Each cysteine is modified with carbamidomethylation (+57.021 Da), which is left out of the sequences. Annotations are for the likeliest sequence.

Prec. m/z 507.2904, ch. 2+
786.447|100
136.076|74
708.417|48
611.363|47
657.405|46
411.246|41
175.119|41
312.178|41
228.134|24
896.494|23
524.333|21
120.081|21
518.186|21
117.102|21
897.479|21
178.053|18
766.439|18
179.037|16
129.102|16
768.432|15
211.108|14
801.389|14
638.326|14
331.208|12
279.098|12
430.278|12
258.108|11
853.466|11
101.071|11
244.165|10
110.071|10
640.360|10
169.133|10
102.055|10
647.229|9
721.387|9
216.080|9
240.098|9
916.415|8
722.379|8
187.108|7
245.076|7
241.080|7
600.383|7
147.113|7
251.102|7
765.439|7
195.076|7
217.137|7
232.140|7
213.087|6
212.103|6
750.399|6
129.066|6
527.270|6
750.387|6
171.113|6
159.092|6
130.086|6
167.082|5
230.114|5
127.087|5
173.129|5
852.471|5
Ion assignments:
101.07  Imm-Q
102.06  Imm-E
175.12  y_1+
211.11  b_2-NH3+
228.13  b_2+
232.14  y_2+
331.21  y_3+
430.28  y_4+
600.38  y_6+
657.41  y_7+
768.43  y_8-H2O+
786.45  y_8+
896.49  y_9-H2O+
897.48  y_9-NH3+
Top hit: VQEGGLVVGR
Assignment confidence: 0.99
Molecular formula: C43H76N14O14
Theoretical neutral mass: 1012.5665 Da
Observed mass: 1012.566 Da
Stretches of unproven order: V1-Q2, G5-L6

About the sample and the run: Protease used: trypsin. These are deconvoluted peaks, so an ion of higher charge, the precursor included, can appear at its 1+ m/z.